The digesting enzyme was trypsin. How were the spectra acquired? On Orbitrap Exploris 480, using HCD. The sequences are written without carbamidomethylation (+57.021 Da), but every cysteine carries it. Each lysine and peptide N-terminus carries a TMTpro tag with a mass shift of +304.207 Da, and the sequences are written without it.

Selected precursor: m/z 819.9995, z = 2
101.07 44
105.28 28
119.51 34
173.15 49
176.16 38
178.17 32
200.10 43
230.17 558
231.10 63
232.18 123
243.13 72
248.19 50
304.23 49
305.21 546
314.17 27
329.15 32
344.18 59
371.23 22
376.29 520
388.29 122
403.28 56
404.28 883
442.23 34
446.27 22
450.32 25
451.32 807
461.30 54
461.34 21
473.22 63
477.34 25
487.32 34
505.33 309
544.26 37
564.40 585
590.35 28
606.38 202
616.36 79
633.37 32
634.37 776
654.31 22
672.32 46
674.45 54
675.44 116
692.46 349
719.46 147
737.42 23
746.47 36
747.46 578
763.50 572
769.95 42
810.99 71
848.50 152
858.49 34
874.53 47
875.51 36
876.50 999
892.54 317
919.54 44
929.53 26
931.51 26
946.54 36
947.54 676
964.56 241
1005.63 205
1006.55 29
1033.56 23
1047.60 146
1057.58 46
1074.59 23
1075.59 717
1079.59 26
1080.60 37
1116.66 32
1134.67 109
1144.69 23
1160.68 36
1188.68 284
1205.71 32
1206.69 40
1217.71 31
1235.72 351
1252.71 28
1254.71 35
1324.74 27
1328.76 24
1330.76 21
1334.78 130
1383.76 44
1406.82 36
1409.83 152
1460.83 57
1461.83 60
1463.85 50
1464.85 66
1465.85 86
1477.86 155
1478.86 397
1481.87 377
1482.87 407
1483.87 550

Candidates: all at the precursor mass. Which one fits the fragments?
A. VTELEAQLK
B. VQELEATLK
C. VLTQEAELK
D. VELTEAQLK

(A)

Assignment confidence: 0.99
Labelled peaks:
- b_5, 876.50
- b_1, 404.28
- y_1, 451.32
- b_3, 634.37
- b_7, 1075.59
- b_6, 947.54
- y_2, 564.40
- b_4, 747.46
- y_4, 763.50
- whole tag, 305.21
- a_1, 376.29
- y_8, 1235.72
- y_3, 692.46
- y_5, 892.54
- b_2, 505.33
- b_8, 1188.68
- y_6, 1005.63
- a_3, 606.38
- a_5, 848.50
- a_4, 719.46
- a_7, 1047.60
- y_3-NH3, 675.44
- y_7, 1134.67
- b_3-H2O, 616.36
- internal EL, 243.13
- prec-H2O^2+, 810.99
- internal TE, 231.10
- internal TELE, 473.22
- internal TEL, 344.18
- y_3-H2O, 674.45
- y_5-H2O, 874.53
- b_7-H2O, 1057.58
- a_6, 919.54
- imm. Q, 101.07
- internal AQ, 200.10
- y_4-NH3, 746.47
- a_8, 1160.68
- y_5-NH3, 875.51
- b_2-H2O, 487.32
- internal LEAQ, 442.23
- b_5-H2O, 858.49
- y_7-H2O, 1116.66
- internal EAQ, 329.15
- y_8-H2O, 1217.71
- internal LEA, 314.17
- b_6-H2O, 929.53
- a_2, 477.34